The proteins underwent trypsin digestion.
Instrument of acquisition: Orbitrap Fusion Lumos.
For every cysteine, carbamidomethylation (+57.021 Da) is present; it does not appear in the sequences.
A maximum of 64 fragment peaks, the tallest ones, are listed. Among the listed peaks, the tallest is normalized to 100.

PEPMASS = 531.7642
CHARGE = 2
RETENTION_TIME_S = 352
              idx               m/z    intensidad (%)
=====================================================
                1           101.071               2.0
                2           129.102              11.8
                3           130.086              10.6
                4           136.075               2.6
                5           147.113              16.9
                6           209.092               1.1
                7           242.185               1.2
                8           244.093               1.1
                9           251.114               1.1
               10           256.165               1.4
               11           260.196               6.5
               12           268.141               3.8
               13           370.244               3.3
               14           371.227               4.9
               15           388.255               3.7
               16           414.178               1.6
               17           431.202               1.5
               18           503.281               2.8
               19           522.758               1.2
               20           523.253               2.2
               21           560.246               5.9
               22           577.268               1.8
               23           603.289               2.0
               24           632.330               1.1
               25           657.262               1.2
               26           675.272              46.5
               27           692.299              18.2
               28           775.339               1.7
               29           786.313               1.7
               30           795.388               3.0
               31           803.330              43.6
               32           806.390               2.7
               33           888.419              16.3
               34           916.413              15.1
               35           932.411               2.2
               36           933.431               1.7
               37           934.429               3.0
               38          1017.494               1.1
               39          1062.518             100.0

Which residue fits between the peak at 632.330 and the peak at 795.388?
A gap of 163.058 fits tyrosine (Y), residue mass 163.063.

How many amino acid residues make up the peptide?
8 residues.

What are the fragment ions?
* 147.113 = y1+ +K
* 260.196 = y2+ +L
* 388.255 = y3+ +Q
* 503.281 = y4+ +D
* 632.330 = y5+ +E
* 795.388 = y6+ +Y
* 268.141 = b2+ +(pyro)-QR
* 431.202 = b3+ +Y
* 560.246 = b4+ +E
* 675.272 = b5+ +D
* 803.330 = b6+ +Q
* 916.413 = b7+ +L
* 129.102 = y1-H2O+
* 130.086 = y1-NH3+
* 242.185 = y2-H2O+
* 370.244 = y3-H2O+
* 371.227 = y3-NH3+
* 251.114 = b2-NH3+
* 414.178 = b3-NH3+
* 657.262 = b5-H2O+
* 775.339 = a6+
* 888.419 = a7+
* 522.758 = precursor-H2O++
* 523.253 = precursor-NH3++
* 1062.518 = precursor+
* 244.093 = internal DQ
* 101.071 = imm(Q)
* 136.075 = imm(Y)

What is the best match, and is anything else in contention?
(pyro)-QRYEDQLK (99%)

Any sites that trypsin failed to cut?
missed=1; after R2.

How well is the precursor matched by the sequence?
Calculation gives m/z 531.7644, hence an error of -0.3 ppm.

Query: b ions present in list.
b2, b3, b4, b5, b6 and b7.